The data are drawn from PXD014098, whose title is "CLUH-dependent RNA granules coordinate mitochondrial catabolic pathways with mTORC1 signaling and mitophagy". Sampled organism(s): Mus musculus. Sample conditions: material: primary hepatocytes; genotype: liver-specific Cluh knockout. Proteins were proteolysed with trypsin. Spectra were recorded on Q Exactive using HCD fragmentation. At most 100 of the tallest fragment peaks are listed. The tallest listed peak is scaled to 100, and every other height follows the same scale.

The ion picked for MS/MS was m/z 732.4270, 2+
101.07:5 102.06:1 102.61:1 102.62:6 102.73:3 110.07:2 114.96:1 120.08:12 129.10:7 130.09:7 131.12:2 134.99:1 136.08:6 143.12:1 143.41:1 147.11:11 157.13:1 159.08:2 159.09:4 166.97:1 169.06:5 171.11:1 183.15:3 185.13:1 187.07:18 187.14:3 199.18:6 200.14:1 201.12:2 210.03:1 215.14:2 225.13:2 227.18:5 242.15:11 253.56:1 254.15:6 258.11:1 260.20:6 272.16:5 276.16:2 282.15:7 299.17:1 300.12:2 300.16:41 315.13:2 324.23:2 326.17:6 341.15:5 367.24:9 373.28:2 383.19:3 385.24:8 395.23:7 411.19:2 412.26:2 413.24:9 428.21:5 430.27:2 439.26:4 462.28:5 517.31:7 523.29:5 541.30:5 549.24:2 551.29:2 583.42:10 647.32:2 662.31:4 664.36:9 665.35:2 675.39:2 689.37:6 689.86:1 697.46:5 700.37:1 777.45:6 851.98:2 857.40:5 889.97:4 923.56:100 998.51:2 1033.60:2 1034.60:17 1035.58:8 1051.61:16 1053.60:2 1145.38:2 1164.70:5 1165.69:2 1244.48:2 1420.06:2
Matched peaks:
ion	m/z
y1	147.11
y2	260.20
y3	373.28
y5	583.42
y6	697.46
y8	923.56
y8(2+)	462.28
y9	1051.61
y10	1164.70
b2	187.07
b3	300.16
b4	413.24
b5	541.30
y1-H2O	129.10
y1-NH3	130.09
y9-H2O	1033.60
y9-NH3	1034.60
y9-H2O(2+)	517.31
b2-H2O	169.06
b3-H2O	282.15
b4-H2O	395.23
b5-H2O	523.29
a1	102.06
a2	159.08
a3	272.16
a4	385.24
internal-GL-CO	143.12
internal-GL	171.11
internal-LL-CO	199.18
internal-LL	227.18
internal-LQ	242.15
internal-PLL	324.23
internal-PEN	341.15
internal-GLLQ	412.26
internal-PENPL	551.29
internal-PENPLL	664.36
immonium Q	101.07
Rank 1: Q(deam)GLLQPENPLLLK
How sure: near certain
Elemental formula: C67H114N16O20
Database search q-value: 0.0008
Observed mass: 1462.839 Da
Order not shown by the fragments: Q1-G2, P6-E7, P9-L10